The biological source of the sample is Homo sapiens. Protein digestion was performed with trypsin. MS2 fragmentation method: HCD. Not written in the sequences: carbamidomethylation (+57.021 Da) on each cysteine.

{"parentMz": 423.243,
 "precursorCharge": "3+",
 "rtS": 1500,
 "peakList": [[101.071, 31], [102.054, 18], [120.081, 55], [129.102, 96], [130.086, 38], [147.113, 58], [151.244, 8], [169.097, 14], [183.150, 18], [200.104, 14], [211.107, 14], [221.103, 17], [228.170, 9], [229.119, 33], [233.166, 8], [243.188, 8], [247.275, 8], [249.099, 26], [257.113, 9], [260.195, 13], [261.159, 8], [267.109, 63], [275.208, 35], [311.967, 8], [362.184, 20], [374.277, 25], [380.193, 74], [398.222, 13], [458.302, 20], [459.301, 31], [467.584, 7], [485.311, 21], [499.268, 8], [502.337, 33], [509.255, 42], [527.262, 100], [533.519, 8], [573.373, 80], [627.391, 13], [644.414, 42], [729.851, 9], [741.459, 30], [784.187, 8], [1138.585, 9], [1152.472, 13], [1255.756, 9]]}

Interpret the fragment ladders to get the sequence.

Given a precursor m/z of 423.243 and a charge of 3+, the neutral mass equals 1266.707 Da.

y ladder (C-terminus first), start = water + proton (19.018):
y1 147.113: +128.095 = K
y2 275.208: +128.095 = K
y3 374.277: +99.069 = V
y4 502.337: +128.060 = Q
y5 573.373: +71.036 = A
y6 644.414: +71.041 = A
y7 741.459: +97.045 = P
Between the last y ion and the whole peptide (MH+): 526.26 = a gap of unknown composition

From a start of one proton (1.007), the b ions read from the N-terminal end:
b2 267.109: +266.102 = a mass that would fit E + H
b3 380.193: +113.084 = L/I
b4 527.262: +147.069 = F

What the steps support is [266.102]LFPAAQVKK; they leave the rest open. L is written for L/I.

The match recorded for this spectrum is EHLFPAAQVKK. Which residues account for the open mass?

Gap 266.102 -> EH (266.102)
Total: 1266.708 Da calculated, 1266.707 Da from the precursor.

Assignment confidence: very strong
Annotation: 101.071 -> imm Q | 102.054 -> a1 | 120.081 -> imm F | 129.102 -> y1-18 | 130.086 -> y1-17 | 147.113 -> y1 | 169.097 -> int PA | 200.104 -> int AQ | 228.170 -> int VK | 233.166 -> int LF-28 | 249.099 -> b2-18 | 261.159 -> int LF | 267.109 -> b2 | 275.208 -> y2 | 362.184 -> b3-18 | 374.277 -> y3 | 380.193 -> b3 | 398.222 -> int HLF | 485.311 -> y4-17 | 499.268 -> a4 | 502.337 -> y4 | 509.255 -> b4-18 | 527.262 -> b4 | 573.373 -> y5 | 627.391 -> y6-17 | 644.414 -> y6 | 741.459 -> y7